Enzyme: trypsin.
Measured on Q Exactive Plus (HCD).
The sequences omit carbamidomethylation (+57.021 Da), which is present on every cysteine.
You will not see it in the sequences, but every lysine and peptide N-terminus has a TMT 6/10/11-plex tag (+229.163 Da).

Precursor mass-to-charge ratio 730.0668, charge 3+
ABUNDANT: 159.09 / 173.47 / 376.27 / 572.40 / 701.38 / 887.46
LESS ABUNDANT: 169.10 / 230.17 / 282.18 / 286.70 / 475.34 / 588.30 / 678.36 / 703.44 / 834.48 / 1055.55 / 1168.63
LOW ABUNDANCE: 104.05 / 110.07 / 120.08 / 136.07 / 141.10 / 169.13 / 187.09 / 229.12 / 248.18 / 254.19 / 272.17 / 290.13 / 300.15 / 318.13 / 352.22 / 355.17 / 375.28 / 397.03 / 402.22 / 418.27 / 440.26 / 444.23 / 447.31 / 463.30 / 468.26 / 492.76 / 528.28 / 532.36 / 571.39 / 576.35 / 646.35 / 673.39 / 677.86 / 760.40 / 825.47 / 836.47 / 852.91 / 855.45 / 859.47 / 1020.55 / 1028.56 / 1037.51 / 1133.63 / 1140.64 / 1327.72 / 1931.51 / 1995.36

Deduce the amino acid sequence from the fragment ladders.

Precursor m/z 730.0668 at 3+ works out to 2187.179 Da neutral mass.

y-ion series, C-terminus onward, starting at 19.018 (water plus a proton):
y1 376.27: +357.25 = K(+229.16)
y2 475.34: +99.07 = V
y3 572.40: +97.06 = P
y4 703.44: +131.04 = M
y5 834.48: +131.04 = M
y6 1020.55: +186.07 = W
y7 1133.63: +113.08 = L/I
Mass difference, last y ion to MH+: 1054.56 = an open gap

The b series goes from the N-terminus, and its starting value is a proton (1.007):
b2 402.22: +401.21 = possibly D + G, after taking off the terminal +229.16 (order not shown)
b3 588.30: +186.08 = W
b4 701.38: +113.08 = L/I
b5 887.46: +186.08 = W
b7 1055.55: +168.09 = possibly A + P (order not shown)
b8 1168.63: +113.08 = L/I

Sequence with mass gaps: <401.21>WLW<168.09>LWMMPVK. I and L are not distinguished.

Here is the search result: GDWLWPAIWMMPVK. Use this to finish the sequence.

[TMT6plex]-GD accounts for the 401.21 gap (calc. 401.211).
PA accounts for the 168.09 gap (calc. 168.090).
The whole peptide comes to 2187.178 Da, against 2187.179 measured.

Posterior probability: 0.99
Marked peaks:
- y3, 572.40
- b5, 887.46
- b4, 701.38
- immonium W, 159.09
- y1, 376.27
- y4, 703.44
- b7, 1055.55
- b8, 1168.63
- int. PA, 169.10
- y2, 475.34
- y5, 834.48
- b3, 588.30
- y3²⁺, 286.70
- int. PAI, 282.18
- intact tag, 230.17
- y6, 1020.55
- a5, 859.47
- b2, 402.22
- a4, 673.39
- int. LWPA, 468.26
- a8, 1140.64
- int. WM, 318.13
- int. WM-CO, 290.13
- int. PA-CO, 141.10
- immonium M, 104.05
- int. WPA, 355.17
- y4²⁺, 352.22
- y7, 1133.63